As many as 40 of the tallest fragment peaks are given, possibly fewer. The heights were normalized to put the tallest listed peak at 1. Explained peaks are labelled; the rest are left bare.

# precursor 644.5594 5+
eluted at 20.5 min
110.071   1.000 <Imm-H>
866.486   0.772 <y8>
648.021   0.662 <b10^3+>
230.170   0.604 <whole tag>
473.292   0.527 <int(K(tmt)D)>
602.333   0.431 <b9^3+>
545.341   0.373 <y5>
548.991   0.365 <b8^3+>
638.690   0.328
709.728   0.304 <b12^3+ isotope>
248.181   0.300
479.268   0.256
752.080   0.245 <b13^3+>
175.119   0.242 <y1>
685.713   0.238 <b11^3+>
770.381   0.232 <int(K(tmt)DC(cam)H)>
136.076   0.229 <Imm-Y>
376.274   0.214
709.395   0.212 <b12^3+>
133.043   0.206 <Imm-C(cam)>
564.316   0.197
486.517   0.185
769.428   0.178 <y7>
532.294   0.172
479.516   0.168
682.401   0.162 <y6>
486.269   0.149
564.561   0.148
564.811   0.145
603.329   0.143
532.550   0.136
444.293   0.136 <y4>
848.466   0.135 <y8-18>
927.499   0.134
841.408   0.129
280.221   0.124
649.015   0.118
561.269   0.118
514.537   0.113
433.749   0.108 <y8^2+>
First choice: (tmt)-K(tmt)PVDE(-h2o)YK(tmt)DC(cam)HLAQVPSHTVVAR
P(correct): 30%
Next best: (tmt)-K(tmt)PVD(-h2o)EYK(tmt)DC(cam)HLAQVPSHTVVAR (25%); (tmt)-K(tmt)PVDEYK(tmt)D(-h2o)C(cam)HLAQVPSHTVVAR (25%); none of these (20%)
The peaks do not settle the modification site.
Source protein: Serotransferrin (TF, P02787)
Protein positions: 252-273
Precursor neutral mass: 3217.761 Da

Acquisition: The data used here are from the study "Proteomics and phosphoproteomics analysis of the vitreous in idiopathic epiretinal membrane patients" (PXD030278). In terms of species, the sample is from Homo sapiens. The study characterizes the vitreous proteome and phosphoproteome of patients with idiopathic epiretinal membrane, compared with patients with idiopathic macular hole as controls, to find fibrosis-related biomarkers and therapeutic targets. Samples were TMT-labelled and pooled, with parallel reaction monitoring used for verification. Sample conditions: material: vitreous humor. Protease for the digest: trypsin. Mass spectrometer: Orbitrap Exploris 480. Fragmentation method: HCD.